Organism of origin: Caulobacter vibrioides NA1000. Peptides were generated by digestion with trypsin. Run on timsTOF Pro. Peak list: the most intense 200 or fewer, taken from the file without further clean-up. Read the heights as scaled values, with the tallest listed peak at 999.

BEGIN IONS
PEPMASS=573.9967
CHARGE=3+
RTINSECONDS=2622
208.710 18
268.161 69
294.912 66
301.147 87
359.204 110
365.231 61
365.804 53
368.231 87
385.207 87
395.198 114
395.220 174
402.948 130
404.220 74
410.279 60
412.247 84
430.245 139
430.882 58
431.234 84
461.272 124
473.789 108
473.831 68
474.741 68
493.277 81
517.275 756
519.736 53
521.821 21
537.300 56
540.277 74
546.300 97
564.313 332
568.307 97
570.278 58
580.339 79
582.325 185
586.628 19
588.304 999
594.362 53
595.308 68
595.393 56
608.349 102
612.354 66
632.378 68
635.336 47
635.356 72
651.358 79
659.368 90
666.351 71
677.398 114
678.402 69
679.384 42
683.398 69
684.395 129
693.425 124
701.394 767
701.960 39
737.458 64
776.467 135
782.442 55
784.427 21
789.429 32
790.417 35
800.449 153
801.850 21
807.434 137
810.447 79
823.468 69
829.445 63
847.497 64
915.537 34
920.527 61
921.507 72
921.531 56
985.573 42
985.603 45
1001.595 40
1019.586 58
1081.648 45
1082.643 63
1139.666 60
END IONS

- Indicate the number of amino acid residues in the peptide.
  Its length is 19 residues.

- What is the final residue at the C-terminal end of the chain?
  That is arginine (R).

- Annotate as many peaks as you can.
  359.204 [y3]; 430.245 [y4]; 517.275 [y5]; 588.304 [y6]; 701.394 [y7]; 800.449 [y8]; 1081.648 [y11]; 582.325 [b7]; 807.434 [b10]; 920.527 [b11]; 1019.586 [b12]; 782.442 [y8-H2O]; 493.277 [b6-H2O]; 564.313 [b7-H2O]; 789.429 [b10-H2O]; 1001.595 [b12-H2O]; 921.531 [b11+i]

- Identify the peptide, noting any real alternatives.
  * TAAPVAAGPALVLASASPR | 99%